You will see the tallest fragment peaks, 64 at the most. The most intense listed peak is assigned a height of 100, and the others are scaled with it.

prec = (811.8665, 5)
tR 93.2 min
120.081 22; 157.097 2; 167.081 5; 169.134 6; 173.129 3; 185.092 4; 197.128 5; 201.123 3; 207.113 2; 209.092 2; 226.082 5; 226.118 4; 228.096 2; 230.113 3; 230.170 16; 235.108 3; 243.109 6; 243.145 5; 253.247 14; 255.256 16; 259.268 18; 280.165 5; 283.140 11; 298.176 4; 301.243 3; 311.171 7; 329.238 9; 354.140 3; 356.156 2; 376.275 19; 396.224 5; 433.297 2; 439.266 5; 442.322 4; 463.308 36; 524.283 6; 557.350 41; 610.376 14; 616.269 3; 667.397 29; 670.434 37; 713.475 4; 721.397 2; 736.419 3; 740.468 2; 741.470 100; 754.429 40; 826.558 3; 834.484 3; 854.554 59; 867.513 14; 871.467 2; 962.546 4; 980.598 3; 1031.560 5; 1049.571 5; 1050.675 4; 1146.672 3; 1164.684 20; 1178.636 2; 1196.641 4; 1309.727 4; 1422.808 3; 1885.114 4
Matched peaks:
376.275,y1 +K(+229.16)
463.308,y2 +S
610.376,y3 +F
667.397,y4 +G
754.429,y5 +S
867.513,y6 +L
980.598,y7 +L
1164.684,y9 +PS
736.419,y5-H2O
1146.672,y9-H2O
1885.114,b16-H2O
280.165,internal PSL-H2O
283.140,internal PGQ
298.176,internal PSL
311.171,internal PVN
396.224,internal PGQL
524.283,internal PGQLQ
120.081,imm(F)
230.170,cleaved tag
Potential peptides:
* VLDLAIPVNK(+229.16)PGQLQSFLLSGTQNQPSLLSGFSK(+229.16): 60%
Observed mass: 4054.296 Da

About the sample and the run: Sampled organism(s): Lathyrus oleraceus subsp. oleraceus. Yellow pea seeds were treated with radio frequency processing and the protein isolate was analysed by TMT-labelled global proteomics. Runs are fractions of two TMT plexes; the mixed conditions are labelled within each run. Cleaved with trypsin. Recorded on Q Exactive.